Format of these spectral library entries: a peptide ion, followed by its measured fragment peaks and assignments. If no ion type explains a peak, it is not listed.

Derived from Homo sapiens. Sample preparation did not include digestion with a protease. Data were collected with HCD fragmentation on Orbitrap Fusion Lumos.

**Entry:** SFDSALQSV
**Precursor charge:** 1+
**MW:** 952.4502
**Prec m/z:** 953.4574
#ProductMz;rel_int;Annotation
118.0858;11.4;y1
120.0808;29.5;F immonium
207.1128;40.2;a2
235.1076;37.9;b2
256.0926;42.9;DSA-H2O internal
272.1603;15.6;SAL internal
274.1031;31.0;DSA internal
311.1712;8.4;LQS-H2O internal
315.1661;47.8;y3-H2O
329.1817;13.5;LQS internal
333.1768;19.9;y3
350.1345;68.2;b3
387.1865;16.1;DSAL internal
419.1558;30.6;b4-H2O
428.2506;9.8;y4-H2O
429.2344;8.7;y4-NH3
437.1664;27.4;b4
480.2088;17.4;a5
490.1932;100.0;b5-H2O
508.2036;59.0;b5
603.2786;30.7;b6-H2O
621.2874;22.1;b6
731.3378;8.7;b7-H2O
Chance of being right: 99%

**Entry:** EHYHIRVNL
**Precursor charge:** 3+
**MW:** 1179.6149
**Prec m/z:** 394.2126
#ProductMz;rel_int;Annotation
110.0715;52.3;H immonium
132.1021;20.3;y1
136.0758;17.9;Y immonium
249.0983;100.0;b2-H2O
267.1089;28.6;b2
275.1140;13.5;b4-H2O++
370.2187;9.5;RVN internal
376.2330;10.7;y6++
409.7066;64.3;b6-H2O++
412.1616;26.0;b3-H2O
418.7115;8.5;b6++
430.1727;11.5;b3
459.2399;8.8;b7-H2O++
483.3051;15.0;y4-H2O
484.2872;34.7;y4-NH3
501.3151;32.2;y4
516.2626;30.2;b8-H2O++
516.7579;34.7;b8-NH3++
549.2210;24.8;b4-H2O
570.3160;7.9;YHIR internal
614.3986;30.4;y5
751.4586;12.5;y6
914.5195;7.7;y7
Chance of being right: 99%